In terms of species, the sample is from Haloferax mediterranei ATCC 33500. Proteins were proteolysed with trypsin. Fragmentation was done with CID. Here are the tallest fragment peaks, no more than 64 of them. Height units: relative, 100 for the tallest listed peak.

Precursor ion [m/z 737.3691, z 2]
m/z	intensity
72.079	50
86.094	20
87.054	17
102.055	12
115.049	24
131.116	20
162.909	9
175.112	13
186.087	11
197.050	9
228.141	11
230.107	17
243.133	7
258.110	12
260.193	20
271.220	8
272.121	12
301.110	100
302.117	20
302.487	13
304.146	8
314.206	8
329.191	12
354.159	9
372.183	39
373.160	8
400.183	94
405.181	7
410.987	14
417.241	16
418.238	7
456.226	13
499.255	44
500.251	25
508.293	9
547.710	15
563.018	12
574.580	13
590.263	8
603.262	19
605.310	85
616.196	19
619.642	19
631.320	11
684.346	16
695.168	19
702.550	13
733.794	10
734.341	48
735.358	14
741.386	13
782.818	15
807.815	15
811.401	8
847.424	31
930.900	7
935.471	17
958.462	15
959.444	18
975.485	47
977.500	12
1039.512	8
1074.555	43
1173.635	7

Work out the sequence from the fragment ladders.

The neutral mass calculated from the precursor m/z 737.3691 and charge 2+ is 1472.724 Da.

y ladder, read from the C-terminal end, beginning with water plus a proton (19.018):
y? 417.241: +398.223 = a stretch of undetermined residues
y? 605.310: +188.069 = possibly G + M, or S + T
y? 734.341: +129.031 = E
y? 847.424: +113.083 = L/I
y? 975.485: +128.061 = Q
y? 1074.555: +99.070 = V
y? 1173.635: +99.080 = V
How far from the last y ion to MH+? 300.10 = a stretch of undetermined residues

b ladder, starting at 1.007 for a proton, read from the N-terminus:
b? 115.049: +114.042 = maybe N, or G + G
b? 186.087: +71.038 = A
b? 301.110: +115.023 = D
b? 400.183: +99.073 = V
b? 499.255: +99.072 = V

These steps get as far as <114.042>ADVVQLE<188.069><398.223>, leaving the gaps open. L is written for L/I.

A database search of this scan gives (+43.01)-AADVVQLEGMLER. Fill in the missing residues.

114.042: (+43.01)-A, 114.043 by calculation
188.069: GM, 188.062 by calculation
398.223: LER, 398.228 by calculation
The peptide's calculated mass is 1472.729 Da.

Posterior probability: 90%
Matched peaks: [(72.079, "imm. V"), (86.094, "imm. L/I"), (87.054, "a1"), (102.055, "imm. E"), (115.049, "b1"), (186.087, "b2"), (243.133, "int LE"), (301.110, "b3"), (372.183, "a4"), (400.183, "b4"), (417.241, "y3"), (499.255, "b5"), (605.310, "y5"), (734.341, "y6"), (847.424, "y7"), (958.462, "y8-NH3"), (975.485, "y8"), (1074.555, "y9"), (1173.635, "y10")]